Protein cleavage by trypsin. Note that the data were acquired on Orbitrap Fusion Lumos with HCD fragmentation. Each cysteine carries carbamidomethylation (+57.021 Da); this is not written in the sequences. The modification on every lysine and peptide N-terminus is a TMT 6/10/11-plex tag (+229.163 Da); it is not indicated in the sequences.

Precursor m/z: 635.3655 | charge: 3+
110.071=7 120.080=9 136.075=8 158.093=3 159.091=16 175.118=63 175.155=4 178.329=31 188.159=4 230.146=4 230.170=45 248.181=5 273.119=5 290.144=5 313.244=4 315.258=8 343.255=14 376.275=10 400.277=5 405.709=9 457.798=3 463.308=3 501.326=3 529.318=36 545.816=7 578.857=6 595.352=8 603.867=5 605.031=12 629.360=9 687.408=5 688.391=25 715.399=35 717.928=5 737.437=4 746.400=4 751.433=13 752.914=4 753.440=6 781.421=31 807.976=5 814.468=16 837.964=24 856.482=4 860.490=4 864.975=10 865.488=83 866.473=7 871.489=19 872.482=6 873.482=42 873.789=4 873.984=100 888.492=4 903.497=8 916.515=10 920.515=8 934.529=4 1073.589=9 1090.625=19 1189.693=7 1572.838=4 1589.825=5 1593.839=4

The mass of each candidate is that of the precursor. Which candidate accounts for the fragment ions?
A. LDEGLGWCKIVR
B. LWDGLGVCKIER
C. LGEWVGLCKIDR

C - LGEWVGLCKIDR. The b and y ions that match come to 6 for A, 10 for B and 19 for C.

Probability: 0.99
Identified fragments: y1-NH3 158.093; imm W 159.091; y1 175.118; whole tag 230.170; y2-NH3 273.119; y2 290.144; a1 315.258; b1 343.255; b2 400.277; a3 501.326; b3 529.318; y7++ 545.816; y8++ 595.352; precursor-H2O+++ 629.360; a4 687.408; y9++ 688.391; b4 715.399; b9++ 751.433; y10++ 752.914; y11++ 781.421; b10++ 807.976; b5 814.468; b11-H2O++ 856.482; b11++ 865.488; b6 871.489; y5-NH3 903.497; y5 920.515; y7-NH3 1073.589; y7 1090.625; y8 1189.693